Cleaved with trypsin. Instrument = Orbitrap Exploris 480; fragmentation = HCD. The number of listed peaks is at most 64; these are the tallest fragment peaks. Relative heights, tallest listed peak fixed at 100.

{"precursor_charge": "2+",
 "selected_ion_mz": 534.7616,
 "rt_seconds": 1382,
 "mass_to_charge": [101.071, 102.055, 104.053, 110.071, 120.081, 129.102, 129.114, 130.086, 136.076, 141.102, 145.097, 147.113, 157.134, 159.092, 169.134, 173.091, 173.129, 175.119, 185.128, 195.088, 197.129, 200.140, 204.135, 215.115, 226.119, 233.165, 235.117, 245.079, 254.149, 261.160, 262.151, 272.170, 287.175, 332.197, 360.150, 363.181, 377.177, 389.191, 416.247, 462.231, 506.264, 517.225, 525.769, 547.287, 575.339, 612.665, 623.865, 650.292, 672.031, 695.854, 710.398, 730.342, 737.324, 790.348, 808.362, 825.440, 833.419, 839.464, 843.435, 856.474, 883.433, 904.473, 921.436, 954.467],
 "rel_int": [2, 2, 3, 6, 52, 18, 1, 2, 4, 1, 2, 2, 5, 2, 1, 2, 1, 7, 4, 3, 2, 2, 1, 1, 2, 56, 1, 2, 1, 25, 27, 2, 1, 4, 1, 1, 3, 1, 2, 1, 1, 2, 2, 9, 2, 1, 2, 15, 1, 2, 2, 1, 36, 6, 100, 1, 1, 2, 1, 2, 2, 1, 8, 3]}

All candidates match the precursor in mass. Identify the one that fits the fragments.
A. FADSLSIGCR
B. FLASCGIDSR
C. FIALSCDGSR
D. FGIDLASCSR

B, namely FLASCGIDSR.

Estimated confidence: very high, 99%
What each peak is:
m/z 120.081: Imm-F
m/z 129.114: Imm-R
m/z 157.134: internal LA-CO
m/z 175.119: y(1)
m/z 185.128: internal LA
m/z 233.165: a(2)
m/z 261.160: b(2)
m/z 262.151: y(2)
m/z 332.197: b(3)
m/z 360.150: y(3)-NH3
m/z 377.177: y(3)
m/z 547.287: y(5)
m/z 650.292: y(6)
m/z 737.324: y(7)
m/z 790.348: y(8)-H2O
m/z 808.362: y(8)